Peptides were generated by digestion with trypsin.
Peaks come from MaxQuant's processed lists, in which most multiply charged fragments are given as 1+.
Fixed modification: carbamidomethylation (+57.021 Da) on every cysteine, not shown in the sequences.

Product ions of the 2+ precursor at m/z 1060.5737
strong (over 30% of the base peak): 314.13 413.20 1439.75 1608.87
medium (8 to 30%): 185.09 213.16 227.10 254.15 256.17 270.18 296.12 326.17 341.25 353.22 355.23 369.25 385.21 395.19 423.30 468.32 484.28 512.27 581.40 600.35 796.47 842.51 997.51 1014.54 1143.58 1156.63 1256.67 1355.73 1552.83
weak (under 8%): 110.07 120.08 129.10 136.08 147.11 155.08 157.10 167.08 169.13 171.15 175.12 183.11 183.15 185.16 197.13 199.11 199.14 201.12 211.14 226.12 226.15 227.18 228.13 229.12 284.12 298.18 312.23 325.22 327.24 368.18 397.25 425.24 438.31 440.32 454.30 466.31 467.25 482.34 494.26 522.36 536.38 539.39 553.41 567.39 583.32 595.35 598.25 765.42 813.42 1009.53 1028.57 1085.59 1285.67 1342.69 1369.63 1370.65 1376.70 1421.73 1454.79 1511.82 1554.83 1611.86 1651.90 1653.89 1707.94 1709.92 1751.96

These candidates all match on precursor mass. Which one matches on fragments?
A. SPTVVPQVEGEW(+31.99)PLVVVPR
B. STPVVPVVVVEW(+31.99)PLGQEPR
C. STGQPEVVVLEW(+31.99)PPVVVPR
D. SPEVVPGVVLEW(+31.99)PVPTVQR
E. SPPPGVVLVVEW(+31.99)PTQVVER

The answer is D, SPEVVPGVVLEW(+31.99)PVPTVQR. b and y ions that find a matching peak: 4 for A, 6 for B, 1 for C, 17 for D and 2 for E.

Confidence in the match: probable
Explained peaks:
  155.08 int PG
  157.10 a2
  167.08 b2-H2O
  169.13 int VP-CO
  171.15 int VV-CO
  175.12 y1
  183.11 int TV-H2O
  185.09 b2
  185.16 int VL-CO
  197.13 int VP
  199.11 int PT
  199.14 int VV
  201.12 int TV
  213.16 int VL
  227.10 int PE
  228.13 int VQ
  229.12 int EV
  254.15 int VPG
  256.17 int GVV
  296.12 b3-H2O
  298.18 int VPT
  312.23 int VVL
  314.13 b3
  326.17 int PEV
  353.22 int VVPG
  369.25 int GVVL
  385.21 a4
  395.19 b4-H2O
  397.25 int VPTV
  413.20 b4
  425.24 int PEVV
  466.31 int PGVVL
  484.28 a5
  494.26 b5-H2O
  512.27 b5
  583.32 y5-NH3
  595.35 int PGVVLE
  600.35 y5
  765.42 b8
  796.47 y7
  997.51 y8-NH3
  1014.54 y8
  1143.58 y9
  1256.67 y10
  1355.73 y11
  1421.73 b13
  1454.79 y12
  1511.82 y13
  1608.87 y14
  1707.94 y15